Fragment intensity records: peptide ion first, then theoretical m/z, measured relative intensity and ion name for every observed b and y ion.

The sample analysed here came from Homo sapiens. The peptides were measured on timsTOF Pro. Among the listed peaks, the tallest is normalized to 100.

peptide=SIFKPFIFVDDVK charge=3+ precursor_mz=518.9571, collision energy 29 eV
201.123; 40 "b2"
246.181; 35 "y2"
348.192; 36 "b3"
361.208; 46 "y3"
417.250; 23 "b7^2+"
476.235; 52 "y4"
476.287; 15 "b4"
540.292; 35 "y9^2+"
573.340; 30 "b5"
575.304; 88 "y5"
604.340; 42 "y10^2+"
720.408; 30 "b6"
722.372; 100 "y6"
833.492; 29 "b7"
835.456; 30 "y7"
980.560; 32 "b8"
982.524; 35 "y8"
1079.577; 87 "y9"

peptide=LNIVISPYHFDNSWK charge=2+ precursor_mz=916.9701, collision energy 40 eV
228.134; 43 "b2"
333.192; 24 "y2"
341.218; 36 "b3"
420.224; 22 "y3"
440.287; 100 "b4"
534.267; 12 "y4"
553.371; 26 "b5"
640.403; 20 "b6"
649.294; 11 "y5"
796.362; 13 "y6"
933.421; 26 "y7"
1037.578; 11 "b9"
1096.485; 26 "y8"
1193.537; 29 "y9"
1280.569; 38 "y10"
1299.673; 5 "b11"
1393.654; 17 "y11"
1413.716; 19 "b12"

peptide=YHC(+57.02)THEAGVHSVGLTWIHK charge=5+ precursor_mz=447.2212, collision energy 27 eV
284.172; 100 "y2"
301.130; 63 "b2"
397.256; 29 "y3"
450.177; 21 "b7^2+"
478.688; 84 "b8^2+"
528.222; 41 "b9^2+"
562.208; 68 "b4"
583.335; 71 "y4"
596.751; 63 "b10^2+"
640.267; 66 "b11^2+"
684.383; 24 "y5"
689.802; 37 "b12^2+"
828.309; 23 "b6"
854.488; 29 "y7"
899.346; 33 "b7"
1055.436; 32 "b9"

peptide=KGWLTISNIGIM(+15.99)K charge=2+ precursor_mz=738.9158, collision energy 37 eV
294.148; 57 "y2"
372.203; 74 "b3"
464.254; 73 "y4"
485.287; 50 "b4"
577.338; 95 "y5"
586.335; 48 "b5"
691.381; 100 "y6"
699.419; 99 "b6"
778.413; 33 "y7"
891.497; 60 "y8"
900.494; 15 "b8"
992.544; 73 "y9"
1013.578; 32 "b9"
1070.599; 77 "b10"
1105.629; 44 "y10"
1330.719; 61 "b12"
1348.729; 25 "y12"

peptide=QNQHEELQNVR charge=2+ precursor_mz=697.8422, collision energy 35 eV
243.109; 84 "b2"
371.167; 94 "b3"
388.230; 58 "y3"
508.226; 33 "b4"
516.289; 100 "y4"
629.373; 47 "y5"
637.269; 20 "b5"
758.416; 78 "y6"
766.311; 37 "b6"
879.396; 17 "b7"
887.458; 11 "y7"
1007.454; 50 "b8"
1024.517; 84 "y8"
1152.576; 38 "y9"
1220.565; 21 "b10"
1266.619; 17 "y10"

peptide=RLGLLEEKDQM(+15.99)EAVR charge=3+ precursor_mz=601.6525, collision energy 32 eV
270.192; 54 "b2"
274.187; 36 "y2"
345.224; 100 "y3"
440.298; 53 "b4"
474.267; 34 "y4"
496.745; 86 "y8^2+"
527.798; 59 "b9^2+"
553.382; 70 "b5"
591.828; 10 "b10^2+"
621.302; 10 "y5"
665.345; 39 "b11^2+"
682.425; 55 "b6"
729.867; 61 "b12^2+"
749.361; 40 "y6"
765.385; 22 "b13^2+"
767.383; 72 "y13^2+"
811.467; 72 "b7"
864.388; 9 "y7"
939.562; 32 "b8"
992.483; 44 "y8"
1054.589; 24 "b9"

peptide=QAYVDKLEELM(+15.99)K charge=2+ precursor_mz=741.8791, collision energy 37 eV
294.148; 77 "y2"
363.166; 75 "b3"
407.232; 77 "y3"
462.235; 32 "b4"
536.275; 33 "y4"
577.262; 82 "b5"
665.317; 91 "y5"
705.357; 50 "b6"
778.401; 46 "y6"
818.441; 49 "b7"
906.496; 44 "y7"
947.483; 47 "b8"
1021.523; 60 "y8"
1076.526; 33 "b9"
1120.592; 60 "y9"
1189.610; 11 "b10"
1283.655; 100 "y10"